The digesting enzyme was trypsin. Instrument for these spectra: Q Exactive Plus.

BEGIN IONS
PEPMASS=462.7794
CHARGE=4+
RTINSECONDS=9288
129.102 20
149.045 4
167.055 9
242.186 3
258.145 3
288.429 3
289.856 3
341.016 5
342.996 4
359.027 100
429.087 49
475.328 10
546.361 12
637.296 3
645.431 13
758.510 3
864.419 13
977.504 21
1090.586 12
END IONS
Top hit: ILNAHEALDLLVASIKK (high)
Calculated monoisotopic mass: 1847.0880 Da
Precursor error: +0.2 ppm
Cleavages seen: 5 of 16
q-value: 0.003
Protein match: Enolase (ENO, A0A509AQ68)
Stretches of unproven order: I1-D9, S14-K17
Fragment annotation: y4 = 475.33 | y5 = 546.36 | y6 = 645.43 | y7 = 758.51 | b9 = 977.50 | b10 = 1090.59 | y1-H2O = 129.10 | VAS internal = 258.15